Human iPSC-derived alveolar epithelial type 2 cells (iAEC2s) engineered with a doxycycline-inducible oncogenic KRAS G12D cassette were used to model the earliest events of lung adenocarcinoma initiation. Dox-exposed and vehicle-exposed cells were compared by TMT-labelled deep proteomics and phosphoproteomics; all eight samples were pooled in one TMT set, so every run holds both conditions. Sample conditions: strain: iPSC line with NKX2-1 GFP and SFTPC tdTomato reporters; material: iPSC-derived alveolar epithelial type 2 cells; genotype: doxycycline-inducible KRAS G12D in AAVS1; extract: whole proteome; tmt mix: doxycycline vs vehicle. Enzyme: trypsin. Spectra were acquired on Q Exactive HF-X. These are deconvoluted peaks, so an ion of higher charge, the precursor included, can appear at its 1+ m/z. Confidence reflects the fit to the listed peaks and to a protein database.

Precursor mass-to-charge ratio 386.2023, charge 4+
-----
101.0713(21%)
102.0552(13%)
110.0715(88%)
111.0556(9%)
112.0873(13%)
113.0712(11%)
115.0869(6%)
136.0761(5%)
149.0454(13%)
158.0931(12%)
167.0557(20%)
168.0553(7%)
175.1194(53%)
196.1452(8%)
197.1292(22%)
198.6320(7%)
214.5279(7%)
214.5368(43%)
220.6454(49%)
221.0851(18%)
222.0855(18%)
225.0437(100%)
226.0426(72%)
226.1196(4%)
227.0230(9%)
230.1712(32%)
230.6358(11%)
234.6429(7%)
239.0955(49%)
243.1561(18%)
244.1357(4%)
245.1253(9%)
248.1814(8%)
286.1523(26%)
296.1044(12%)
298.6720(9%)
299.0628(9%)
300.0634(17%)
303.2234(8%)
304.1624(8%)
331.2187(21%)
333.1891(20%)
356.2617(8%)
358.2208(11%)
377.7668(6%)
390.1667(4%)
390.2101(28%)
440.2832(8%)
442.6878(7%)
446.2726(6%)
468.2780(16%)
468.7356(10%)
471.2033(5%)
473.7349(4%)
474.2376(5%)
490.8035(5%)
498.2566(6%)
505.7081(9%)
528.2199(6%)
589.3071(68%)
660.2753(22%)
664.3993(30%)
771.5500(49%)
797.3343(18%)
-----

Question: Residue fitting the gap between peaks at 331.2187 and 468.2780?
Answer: A difference of 137.0593 is observed; it matches histidine (H), residue mass 137.0589.

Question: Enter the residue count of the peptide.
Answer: 10 amino acid residues.

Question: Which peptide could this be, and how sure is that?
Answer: [+229.1629]-THQIEDERER, 0.99

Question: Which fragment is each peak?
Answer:
101.07	imm(Q)
102.06	imm(E)
110.07	imm(H)
112.09	imm(R-17)
158.09	y1-17
175.12	y1
230.17	tag ion
230.64	y3^2
234.64	b2^2
286.15	y2-18
298.67	b3^2
303.22	a1
304.16	y2
331.22	b1
440.28	a2
468.28	b2
468.74	b6-17^2
473.73	y7^2
589.31	y4